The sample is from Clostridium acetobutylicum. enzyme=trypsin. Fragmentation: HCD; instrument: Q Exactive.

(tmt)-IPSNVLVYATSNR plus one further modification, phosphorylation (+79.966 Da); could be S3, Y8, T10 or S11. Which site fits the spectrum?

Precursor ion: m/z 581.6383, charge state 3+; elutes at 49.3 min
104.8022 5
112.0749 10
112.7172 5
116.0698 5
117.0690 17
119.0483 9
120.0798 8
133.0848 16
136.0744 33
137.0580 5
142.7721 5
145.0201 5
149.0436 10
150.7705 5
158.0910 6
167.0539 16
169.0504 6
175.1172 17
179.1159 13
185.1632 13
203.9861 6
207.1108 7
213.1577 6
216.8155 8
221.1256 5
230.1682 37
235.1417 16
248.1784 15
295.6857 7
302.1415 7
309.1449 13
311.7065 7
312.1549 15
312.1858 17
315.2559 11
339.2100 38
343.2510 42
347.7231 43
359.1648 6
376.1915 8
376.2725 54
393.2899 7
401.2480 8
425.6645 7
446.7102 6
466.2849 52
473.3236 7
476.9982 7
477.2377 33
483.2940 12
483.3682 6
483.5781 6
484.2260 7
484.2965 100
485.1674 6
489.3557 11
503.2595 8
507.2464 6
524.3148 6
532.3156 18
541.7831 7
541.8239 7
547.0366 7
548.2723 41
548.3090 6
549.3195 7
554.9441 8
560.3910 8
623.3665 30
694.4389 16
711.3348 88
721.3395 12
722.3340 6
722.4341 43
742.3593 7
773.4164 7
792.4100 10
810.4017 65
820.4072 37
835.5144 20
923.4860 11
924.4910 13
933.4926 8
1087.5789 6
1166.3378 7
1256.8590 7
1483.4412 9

The site of modification is S3; the peptide is (tmt)-IPS(ph)NVLVYATSNR. What is seen for y6+ at 711.3348, y7+ at 810.4017 and b5+ at 820.4072 fits S3 and does not fit Y8. Placement on S3 fits y5+ at 548.2723, y6+ at 711.3348 and y7+ at 810.4017; placement on T10 does not. y5+ at 548.2723, y6+ at 711.3348 and y7+ at 810.4017: consistent with S3, not with S11.

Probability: 99%
Assignments:
- 136.0744: imm(Y)
- 158.0910: y1-NH3+
- 175.1172: y1+
- 230.1682: tag ion
- 315.2559: a1+
- 343.2510: b1+
- 359.1648: y3-NH3+
- 376.1915: y3+
- 477.2377: y4+
- 548.2723: y5+
- 623.3665: b4-H3PO4+
- 711.3348: y6+
- 721.3395: b4+
- 722.4341: b5-H3PO4+
- 792.4100: a5+
- 810.4017: y7+
- 820.4072: b5+
- 835.5144: b6-H3PO4+
- 923.4860: y8+
- 933.4926: b6+